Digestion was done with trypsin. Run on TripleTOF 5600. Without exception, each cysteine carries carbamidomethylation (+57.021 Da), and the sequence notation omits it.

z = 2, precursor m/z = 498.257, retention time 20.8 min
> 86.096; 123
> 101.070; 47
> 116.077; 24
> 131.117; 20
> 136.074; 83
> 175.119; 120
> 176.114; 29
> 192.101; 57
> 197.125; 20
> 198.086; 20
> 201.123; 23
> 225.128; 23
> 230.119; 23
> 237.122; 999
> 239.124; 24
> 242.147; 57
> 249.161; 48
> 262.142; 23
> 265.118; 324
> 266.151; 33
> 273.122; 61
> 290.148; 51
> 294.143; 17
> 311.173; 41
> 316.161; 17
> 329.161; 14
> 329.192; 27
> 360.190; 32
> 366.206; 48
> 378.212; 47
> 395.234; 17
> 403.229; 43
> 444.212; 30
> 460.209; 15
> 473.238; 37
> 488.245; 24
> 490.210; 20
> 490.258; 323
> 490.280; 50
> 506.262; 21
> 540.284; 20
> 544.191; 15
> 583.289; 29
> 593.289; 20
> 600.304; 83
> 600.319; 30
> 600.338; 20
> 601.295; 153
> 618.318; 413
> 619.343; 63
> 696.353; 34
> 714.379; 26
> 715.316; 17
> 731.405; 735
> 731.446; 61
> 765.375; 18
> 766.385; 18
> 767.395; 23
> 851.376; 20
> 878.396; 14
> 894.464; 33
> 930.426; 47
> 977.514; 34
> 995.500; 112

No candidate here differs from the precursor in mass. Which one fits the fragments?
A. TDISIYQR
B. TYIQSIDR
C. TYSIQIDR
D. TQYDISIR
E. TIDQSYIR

B, peptide TYIQSIDR. Matched ions (b and y): 2 for A, 11 for B, 9 for C, 2 for D and 2 for E.

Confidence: 99%
Explained peaks: L/I immonium = 86.10; Q immonium = 101.07; Y immonium = 136.07; y1 = 175.12; SI internal = 201.12; a2 = 237.12; b2 = 265.12; y2-NH3 = 273.12; y2 = 290.15; b3-H2O = 360.19; y6++ = 366.21; y3 = 403.23; QSID internal = 444.21; y4-NH3 = 473.24; b4-H2O = 488.25; y4 = 490.26; b4 = 506.26; b5 = 593.29; y5-H2O = 600.30; y5-NH3 = 601.30; y5 = 618.32; y6-NH3 = 714.38; y6 = 731.41; y7 = 894.46